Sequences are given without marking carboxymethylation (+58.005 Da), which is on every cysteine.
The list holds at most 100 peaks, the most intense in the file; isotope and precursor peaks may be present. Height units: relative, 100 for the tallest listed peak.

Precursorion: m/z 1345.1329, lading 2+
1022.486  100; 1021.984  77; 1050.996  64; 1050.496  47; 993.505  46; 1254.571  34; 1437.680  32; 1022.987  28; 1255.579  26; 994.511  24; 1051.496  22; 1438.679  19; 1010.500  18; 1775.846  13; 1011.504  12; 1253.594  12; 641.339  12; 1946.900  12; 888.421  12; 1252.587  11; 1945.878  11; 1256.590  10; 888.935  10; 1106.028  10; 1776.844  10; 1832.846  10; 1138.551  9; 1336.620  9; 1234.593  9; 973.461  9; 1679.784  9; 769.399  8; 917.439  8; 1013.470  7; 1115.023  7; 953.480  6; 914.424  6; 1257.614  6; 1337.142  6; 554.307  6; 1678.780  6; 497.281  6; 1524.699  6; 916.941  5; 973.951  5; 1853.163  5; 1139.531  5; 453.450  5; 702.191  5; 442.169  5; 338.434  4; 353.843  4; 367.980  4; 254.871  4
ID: GFSGLQGPP[Oxidation]GPPGSP[Oxidation]GEQGPSGASGPAGPR (moderate, 75%); alternatively something else (very weak, 25%)
Observed mass: 2688.251 Da
Annotation:
1022.486 → y23++ isotope
1021.984 → y23++
1050.996 → y24++ isotope
1050.496 → y24++
1437.680 → y16+
1022.987 → y23++ 2nd isotope
1051.496 → y24++ 2nd isotope
1438.679 → y16+ isotope
1010.500 → y12+
1775.846 → y20+
1011.504 → y12+ isotope
1253.594 → b14+ isotope
641.339 → y7+
888.421 → y20++
1252.587 → b14+
1945.878 → y22+
1106.028 → y25-NH3++
1776.844 → y20+ isotope
1832.846 → y21+
1138.551 → y13+
1336.620 → precursor-NH3++
1234.593 → b14-H2O+
973.461 → y22++
1679.784 → b18+
769.399 → y9+
917.439 → y21++ isotope
1013.470 → y23-NH3++
953.480 → y11+
914.424 → b10+
554.307 → y6+
1678.780 → y19+
497.281 → y5+
1524.699 → y17+
916.941 → y21++

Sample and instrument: Derived from Sus scrofa. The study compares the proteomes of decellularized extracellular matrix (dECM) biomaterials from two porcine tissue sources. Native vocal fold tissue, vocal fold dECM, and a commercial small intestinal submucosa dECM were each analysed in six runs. Sample conditions: material: vocal fold; treatment: decellularized. The digest was prepared with trypsin. Instrument for these spectra: Orbitrap Fusion.